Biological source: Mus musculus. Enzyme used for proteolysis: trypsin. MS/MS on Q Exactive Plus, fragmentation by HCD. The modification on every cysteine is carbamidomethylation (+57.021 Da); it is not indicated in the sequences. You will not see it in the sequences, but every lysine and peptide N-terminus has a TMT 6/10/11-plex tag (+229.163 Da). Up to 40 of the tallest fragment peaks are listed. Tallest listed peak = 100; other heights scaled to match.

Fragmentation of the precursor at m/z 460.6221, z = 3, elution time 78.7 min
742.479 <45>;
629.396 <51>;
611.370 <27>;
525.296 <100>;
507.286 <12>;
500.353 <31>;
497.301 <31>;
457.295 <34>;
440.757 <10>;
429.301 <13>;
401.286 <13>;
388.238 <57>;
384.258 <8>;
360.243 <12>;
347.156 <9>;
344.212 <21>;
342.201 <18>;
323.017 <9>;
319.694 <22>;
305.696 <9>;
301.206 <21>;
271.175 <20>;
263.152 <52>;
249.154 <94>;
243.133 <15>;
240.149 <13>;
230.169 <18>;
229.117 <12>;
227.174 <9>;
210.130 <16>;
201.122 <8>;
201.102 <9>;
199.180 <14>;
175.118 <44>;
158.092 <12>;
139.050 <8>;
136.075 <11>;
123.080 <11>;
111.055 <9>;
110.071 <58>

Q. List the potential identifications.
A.
- ASHLLEVLLR (confidence 0.99)

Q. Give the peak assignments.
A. 525.296 b3, 110.071 immonium H, 388.238 b2, 263.152 b3 2+, 629.396 y5, 742.479 y6, 175.118 y1, 497.301 a3, 500.353 y4, 319.694 b4 2+, 301.206 b1, 271.175 y2-NH3, 230.169 intact tag, 342.201 internal LEV, 243.133 internal LE, 199.180 internal LL-CO, 401.286 y3, 158.092 y1-NH3, 360.243 a2, 229.117 internal EV, 507.286 b3-H2O, 440.757 b6 2+, 227.174 internal LL, 384.258 y3-NH3, 201.122 internal EV-CO

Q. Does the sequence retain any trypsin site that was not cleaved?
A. Zero missed sites.

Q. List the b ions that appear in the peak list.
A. b1, b2, b3, b4 and b6.

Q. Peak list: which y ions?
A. y1, y3, y4, y5 and y6.